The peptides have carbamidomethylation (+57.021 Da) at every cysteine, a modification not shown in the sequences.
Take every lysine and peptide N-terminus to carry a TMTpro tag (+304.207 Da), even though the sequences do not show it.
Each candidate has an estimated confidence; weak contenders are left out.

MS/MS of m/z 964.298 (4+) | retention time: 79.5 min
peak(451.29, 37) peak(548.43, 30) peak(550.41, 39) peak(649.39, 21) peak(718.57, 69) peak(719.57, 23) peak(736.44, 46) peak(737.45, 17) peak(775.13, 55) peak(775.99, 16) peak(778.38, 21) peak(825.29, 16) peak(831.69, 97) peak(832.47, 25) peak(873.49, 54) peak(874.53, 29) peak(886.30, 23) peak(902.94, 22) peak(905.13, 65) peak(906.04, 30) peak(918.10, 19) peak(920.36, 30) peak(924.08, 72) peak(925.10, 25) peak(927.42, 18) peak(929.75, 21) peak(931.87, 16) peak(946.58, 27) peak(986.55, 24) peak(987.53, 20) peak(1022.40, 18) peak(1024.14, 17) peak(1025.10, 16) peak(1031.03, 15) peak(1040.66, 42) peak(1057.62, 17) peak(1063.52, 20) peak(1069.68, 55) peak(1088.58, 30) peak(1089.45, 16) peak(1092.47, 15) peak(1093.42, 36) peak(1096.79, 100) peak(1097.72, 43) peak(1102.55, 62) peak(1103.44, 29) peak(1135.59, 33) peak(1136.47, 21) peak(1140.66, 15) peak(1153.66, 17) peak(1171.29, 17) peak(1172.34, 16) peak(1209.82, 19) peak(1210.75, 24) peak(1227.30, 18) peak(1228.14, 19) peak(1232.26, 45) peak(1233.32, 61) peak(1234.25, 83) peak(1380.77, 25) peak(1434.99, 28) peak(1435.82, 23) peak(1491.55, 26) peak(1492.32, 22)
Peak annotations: b10²⁺ at 831.69, b8²⁺ at 718.57, b11²⁺ at 905.13, b26³⁺ or y26³⁺ at 1102.55, b9²⁺ at 775.13, y5 at 873.49, y4 at 736.44, y2 at 550.41, y1 at 451.29, b27³⁺ at 1135.59, b5²⁺ at 548.43, y5 M+1 at 874.53, b22²⁺ at 1434.99, b23²⁺ at 1491.55, y6 at 986.55, y3 at 649.39, y15²⁺ at 929.75, y4 M+1 at 737.45, y19²⁺ at 1153.66, b17²⁺ at 1171.29, y27³⁺ at 1140.66
Peptide: MIGGKPQDIIFTSGGTESNNLVIHSVVK
P(correct): 0.99
Calculated mass: 3853.1593 Da | Bond coverage: 14 of 27 | From protein: Selenocysteine lyase (SCLY, Q96I15) | Residues: 85-112 | Organism: Homo sapiens | Neutral mass: 3853.163 Da | Order not shown by the fragments: I2-K5, P6-D8, T12-S13, G14-E17, S18-V22

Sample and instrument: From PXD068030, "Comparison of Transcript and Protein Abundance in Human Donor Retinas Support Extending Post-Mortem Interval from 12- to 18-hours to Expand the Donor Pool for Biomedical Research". The origin of the sample is Homo sapiens. Sample conditions: material: retina (macular punch inferior to fovea); mixed in multiplex: post-mortem interval 12 h and 18 h, 7 donors; fraction: high pH fraction 35% acetonitrile. The proteins were cleaved with trypsin. Acquisition: CID on Orbitrap Eclipse. MS2 resolution: low (0.5 m/z tolerance).